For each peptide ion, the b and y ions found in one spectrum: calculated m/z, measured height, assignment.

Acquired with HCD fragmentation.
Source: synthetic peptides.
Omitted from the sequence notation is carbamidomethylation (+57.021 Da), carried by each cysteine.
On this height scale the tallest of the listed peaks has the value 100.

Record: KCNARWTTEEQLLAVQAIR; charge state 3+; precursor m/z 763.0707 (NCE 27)
175.119	36	y1
288.203	18	y2
487.299	18	y4
574.269	18	b9 2+
586.367	36	y5
638.791	36	b10 2+
657.404	82	y6
702.820	73	b11 2+
759.362	73	b12 2+
770.488	100	y7
815.904	36	b13 2+
851.422	18	b14 2+
883.572	36	y8
900.957	9	b15 2+
1000.040	18	y17 2+
1011.631	18	y9
1080.055	55	y18 2+

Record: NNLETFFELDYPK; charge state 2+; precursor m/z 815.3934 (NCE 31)
147.113	12	y1
229.093	100	b2
244.166	38	y2
342.177	50	b3
407.229	27	y3
471.220	7	b4
522.256	15	y4
635.340	18	y5
764.383	16	y6
911.451	36	y7
1058.519	34	y8
1159.567	58	y9
1288.610	53	y10
1401.694	20	y11

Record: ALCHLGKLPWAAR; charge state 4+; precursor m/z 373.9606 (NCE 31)
175.119	20	y1
185.128	6	b2
246.156	11	y2
300.666	68	y5 2+
317.193	51	y3
357.208	3	y6 2+
383.561	10	y10 3+
436.905	7	y11 3+
447.255	1	b8 2+
449.767	3	y8 2+
482.218	1	b4
503.272	53	y4
506.309	4	y9 2+
574.838	6	y10 2+
595.302	2	b5
600.325	100	y5
654.853	2	y11 2+
711.395	1	y12 2+
713.409	9	y6
780.419	1	b7
898.526	9	y8
1011.610	3	y9

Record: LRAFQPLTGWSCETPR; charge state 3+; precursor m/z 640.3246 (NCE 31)
175.119	3	y1
270.192	2	b2
272.172	16	y2
308.682	29	b5 2+
331.650	4	y5 2+
357.208	30	b6 2+
373.219	10	y3
375.166	4	y6 2+
413.750	3	b7 2+
464.274	16	b8 2+
468.206	3	y7 2+
488.298	8	b4
492.785	3	b9 2+
502.262	12	y4
547.240	2	y9 2+
585.825	3	b10 2+
616.357	100	b5
629.341	2	b11 2+
652.309	4	y11 2+
662.293	26	y5
749.325	61	y6
826.493	18	b7
927.541	9	b8
935.404	19	y7
984.562	20	b9
992.425	38	y8
1093.473	56	y9
1170.642	3	b10
1206.557	2	y10

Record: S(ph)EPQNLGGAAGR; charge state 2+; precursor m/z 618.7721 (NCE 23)
175.119	1	y1
232.140	3	y2
303.178	3	y3
374.215	1	y4
431.236	4	y5
470.752	100	y10 2+
488.258	21	y6
601.342	5	y7
636.203	1	b5
715.385	7	y8
749.287	4	b6
843.443	6	y9
940.496	7	y10

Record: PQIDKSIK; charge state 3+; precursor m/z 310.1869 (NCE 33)
147.113	85	y1
226.119	100	b2
260.197	12	y2
335.182	3	b6 2+
339.203	13	b3
347.229	26	y3
416.250	4	y7 2+
454.230	10	b4
475.324	6	y4
590.351	13	y5

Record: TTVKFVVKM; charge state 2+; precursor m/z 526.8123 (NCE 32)
150.058	67	y1
203.103	54	b2
278.153	100	y2
376.230	10	y6 2+
377.222	21	y3
425.765	18	y7 2+
430.266	15	b4
476.290	28	y4
577.334	31	b5
623.359	38	y5
676.403	92	b6
751.453	42	y6
775.471	74	b7
850.522	44	y7

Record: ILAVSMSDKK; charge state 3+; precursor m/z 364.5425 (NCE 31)
147.113	42	y1
227.175	14	b2
275.208	40	y2
298.213	6	b3
348.173	8	y6 2+
390.235	8	y3
397.707	8	y7 2+
433.226	8	y8 2+
477.267	26	y4
608.307	16	y5
695.339	100	y6
794.408	28	y7
865.445	12	y8

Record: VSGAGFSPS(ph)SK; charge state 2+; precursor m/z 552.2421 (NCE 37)
147.113	100	y1
187.108	60	b2
234.145	52	y2
244.129	38	b3
315.166	12	b4
498.196	25	y4
585.228	15	y5
789.318	14	y7
917.376	14	y9
1004.408	13	y10

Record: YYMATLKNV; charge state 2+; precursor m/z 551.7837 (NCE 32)
118.086	7	y1
232.129	17	y2
327.134	100	b2
360.224	61	y3
458.174	11	b3
470.252	2	y8 2+
473.308	22	y4
529.212	2	b4
574.356	26	y5
630.259	2	b5
645.393	43	y6
743.343	2	b6
776.433	59	y7
939.497	16	y8
985.481	4	b8